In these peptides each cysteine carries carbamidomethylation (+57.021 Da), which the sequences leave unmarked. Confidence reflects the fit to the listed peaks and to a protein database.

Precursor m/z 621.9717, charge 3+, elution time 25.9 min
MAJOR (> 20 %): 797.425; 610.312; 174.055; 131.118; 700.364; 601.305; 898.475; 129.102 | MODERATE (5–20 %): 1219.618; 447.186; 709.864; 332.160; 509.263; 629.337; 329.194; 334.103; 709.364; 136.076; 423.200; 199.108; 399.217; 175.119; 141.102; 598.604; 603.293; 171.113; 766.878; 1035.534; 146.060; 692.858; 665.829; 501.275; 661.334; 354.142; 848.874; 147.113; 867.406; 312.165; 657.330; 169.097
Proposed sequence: IW[+31.9898]DPTPSHTPAGAATPGR
Probability: 90%
PTMs: dioxidation on W2
Elemental formula: C81H122N24O27
Precursor mass error: +1.2 ppm
Explained intensity: 69%
Backbone bonds with an ion: 10 of 17
Protein's organism: Homo sapiens
Measured neutral mass: 1862.893 Da
Fragment matches: 797.425 [y9+], 610.312 [y13++], 601.305 [y13-H2O++], 898.475 [y10+], 1219.618 [y13+], 447.186 [b3+], 709.864 [y15++ 13C], 332.160 [b2+], 509.263 [y11-H2O++], 629.337 [y7+], 329.194 [y3+], 334.103 [int(W[+31.9898]D)], 709.364 [y15++], 423.200 [int(TPSH)], 199.108 [int(PT)], 399.217 [y9++], 175.119 [y1+], 141.102 [int(PA-CO)], 171.113 [int(PT-CO)], 766.878 [y16++], 1035.534 [y11+], 501.275 [y5+], 867.406 [y17-NH3++], 312.165 [y3-NH3+], 169.097 [int(PA)]

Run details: Sample species: Homo sapiens. Digestion protease: trypsin. Acquisition: HCD on Orbitrap Exploris 480.